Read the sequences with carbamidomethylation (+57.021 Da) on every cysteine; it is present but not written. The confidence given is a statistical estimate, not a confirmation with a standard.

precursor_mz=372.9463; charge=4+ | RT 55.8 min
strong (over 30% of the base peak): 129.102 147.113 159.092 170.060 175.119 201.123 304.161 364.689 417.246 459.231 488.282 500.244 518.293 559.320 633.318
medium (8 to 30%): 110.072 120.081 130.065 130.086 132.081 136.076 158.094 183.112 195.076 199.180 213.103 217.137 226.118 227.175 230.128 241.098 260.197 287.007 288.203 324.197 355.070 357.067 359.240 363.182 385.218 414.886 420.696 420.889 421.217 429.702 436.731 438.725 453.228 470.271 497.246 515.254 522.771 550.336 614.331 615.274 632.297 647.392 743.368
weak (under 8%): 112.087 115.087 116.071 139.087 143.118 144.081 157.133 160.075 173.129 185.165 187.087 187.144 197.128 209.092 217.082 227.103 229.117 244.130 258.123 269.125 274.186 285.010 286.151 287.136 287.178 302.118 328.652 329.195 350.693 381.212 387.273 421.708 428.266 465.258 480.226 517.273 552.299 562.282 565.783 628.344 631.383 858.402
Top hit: LDLRDDKDTIER
Probability: 99%
Alternative assignments: -
Theoretical neutral mass: 1487.7580 Da
Intensity explained: 28%
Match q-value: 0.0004
Residues the ladder does not order: L3-D5
Ion assignments: 175.12 y1, 304.16 y2, 417.25 y3, 518.29 y4, 633.32 y5, 381.21 y6++, 438.73 y7++, 420.89 y10+++, 459.23 y11+++, 229.12 b2, 286.15 b7+++, 158.09 y1-NH3, 287.14 y2-NH3, 201.12 a2, 385.22 int(DLR), 500.24 int(DLRD), 515.25 int(RDDK), 112.09 immonium R-NH3

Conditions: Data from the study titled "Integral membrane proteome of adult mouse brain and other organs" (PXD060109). This sample is of Mus musculus origin. Experimental condition: genotype: wild type; material: forebrain; extract: integral membrane fraction (carbonate-extracted); time: adult. The digestion used trypsin.